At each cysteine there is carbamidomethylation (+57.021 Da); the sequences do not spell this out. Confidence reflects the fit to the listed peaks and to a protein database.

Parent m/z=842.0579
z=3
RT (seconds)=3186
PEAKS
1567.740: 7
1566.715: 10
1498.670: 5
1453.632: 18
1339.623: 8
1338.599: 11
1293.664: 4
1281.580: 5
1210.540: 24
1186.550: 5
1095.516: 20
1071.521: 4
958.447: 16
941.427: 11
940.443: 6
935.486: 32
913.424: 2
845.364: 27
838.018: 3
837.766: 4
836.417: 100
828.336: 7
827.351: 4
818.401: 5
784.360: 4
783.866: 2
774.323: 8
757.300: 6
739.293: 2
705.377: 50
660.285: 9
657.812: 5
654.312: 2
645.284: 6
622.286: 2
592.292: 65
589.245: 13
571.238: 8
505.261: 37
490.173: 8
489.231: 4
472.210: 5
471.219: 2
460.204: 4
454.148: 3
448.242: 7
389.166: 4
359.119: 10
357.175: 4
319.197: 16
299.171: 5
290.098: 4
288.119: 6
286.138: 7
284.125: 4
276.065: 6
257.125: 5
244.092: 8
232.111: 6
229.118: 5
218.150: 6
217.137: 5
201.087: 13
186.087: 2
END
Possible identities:
1. AESSDVANAILDGADCVMLSGETAK | 99%
Molecular formula: C102H170N28O42S2
Mass error: +2.0 ppm
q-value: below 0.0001
From protein: Pyruvate kinase (NEZAVI_LOCUS10826, A0A9P0MR38)
Precursor neutral mass: 2523.152 Da
Residues the ladder does not order: A1-E2, S4-D5, A24-K25
Peak annotations:
y2: 218.15
y3: 319.20
y4: 448.24
y5: 505.26
y6: 592.29
y7: 705.38
y8: 836.42
y9: 935.49
y10: 1095.52
y11: 1210.54
y12: 1281.58
y13: 1338.60
y14: 1453.63
y15: 1566.72
y15++: 783.87
b2: 201.09
b3: 288.12
b5: 490.17
b6: 589.25
b7: 660.29
b8: 774.32
b9: 845.36
b10: 958.45
b11: 1071.52
b12: 1186.55
y8-H2O: 818.40
b6-H2O: 571.24
b8-NH3: 757.30
b9-H2O: 827.35
b9-NH3: 828.34
b10-H2O: 940.44
b10-NH3: 941.43
AN internal: 186.09
LD internal: 229.12
DGA internal: 244.09
ANA internal: 257.13
DC internal: 276.07
DVA internal: 286.14
SSD internal: 290.10
NAI internal: 299.17
LDGA internal: 357.18
DGAD internal: 359.12
SSDV internal: 389.17

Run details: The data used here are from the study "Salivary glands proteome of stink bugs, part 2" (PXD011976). Material from Nezara viridula was analysed. Conditions of this sample: material: salivary glands; sex and stage: mature female; extract: soluble protein extract, trypsin digest. The proteins were cleaved with trypsin. The instrument was Q Exactive Plus.